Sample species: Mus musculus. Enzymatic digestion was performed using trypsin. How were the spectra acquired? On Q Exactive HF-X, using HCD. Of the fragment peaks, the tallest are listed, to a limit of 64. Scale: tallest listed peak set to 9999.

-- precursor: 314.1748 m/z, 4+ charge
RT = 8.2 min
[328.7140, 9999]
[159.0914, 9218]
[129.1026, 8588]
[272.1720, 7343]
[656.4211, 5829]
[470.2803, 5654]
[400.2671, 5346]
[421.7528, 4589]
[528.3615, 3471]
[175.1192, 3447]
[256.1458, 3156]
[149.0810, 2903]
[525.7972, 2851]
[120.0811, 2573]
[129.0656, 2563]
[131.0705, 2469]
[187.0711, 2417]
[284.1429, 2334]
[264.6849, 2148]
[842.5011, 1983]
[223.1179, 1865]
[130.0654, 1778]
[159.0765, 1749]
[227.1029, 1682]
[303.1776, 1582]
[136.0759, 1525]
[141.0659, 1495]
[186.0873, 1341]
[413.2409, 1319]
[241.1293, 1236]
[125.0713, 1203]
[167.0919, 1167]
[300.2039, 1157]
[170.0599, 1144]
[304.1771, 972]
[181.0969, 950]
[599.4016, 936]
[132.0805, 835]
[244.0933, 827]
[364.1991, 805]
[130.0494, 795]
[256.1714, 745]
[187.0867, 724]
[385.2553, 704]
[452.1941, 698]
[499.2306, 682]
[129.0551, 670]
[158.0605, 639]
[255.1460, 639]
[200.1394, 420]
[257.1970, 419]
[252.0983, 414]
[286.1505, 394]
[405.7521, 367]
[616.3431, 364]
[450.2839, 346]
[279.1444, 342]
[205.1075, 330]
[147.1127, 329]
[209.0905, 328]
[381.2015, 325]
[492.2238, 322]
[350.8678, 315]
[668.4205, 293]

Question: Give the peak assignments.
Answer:
* 175.1192 = y(1) +R
* 272.1720 = y(2) +P
* 400.2671 = y(3) +K
* 528.3615 = y(4) +K
* 264.6849 = y(4)²⁺
* 599.4016 = y(5) +A
* 300.2039 = y(5)²⁺
* 656.4211 = y(6) +G
* 328.7140 = y(6)²⁺
* 842.5011 = y(7) +W
* 421.7528 = y(7)²⁺
* 470.2803 = y(8)²⁺ +P
* 129.0656 = b(2) +AG
* 186.0873 = b(3) +G
* 255.1460 = y(2)-NH3
* 256.1714 = y(4)-NH3²⁺
* 413.2409 = y(7)-NH3²⁺
* 525.7972 = y(9)-H2O²⁺
* 159.0765 = GE-CO internal
* 187.0711 = GE internal
* 200.1394 = AK internal
* 209.0905 = EP-H2O internal
* 227.1029 = EP internal
* 244.0933 = GGE internal
* 257.1970 = KK internal
* 385.2553 = GAKK internal
* 159.0914 = imm W

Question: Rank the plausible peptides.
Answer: AGGEPWGAKKPR
ID confidence: 99%

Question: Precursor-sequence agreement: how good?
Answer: Since the calculated m/z is 314.1742, the error works out to +1.9 ppm.

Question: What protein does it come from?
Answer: Cell cycle and apoptosis regulator protein 2 (Ccar2, Q8VDP4), residues 207 to 218.

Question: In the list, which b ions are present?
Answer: b2 and b3.

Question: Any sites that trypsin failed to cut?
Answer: After K9; 1 in total.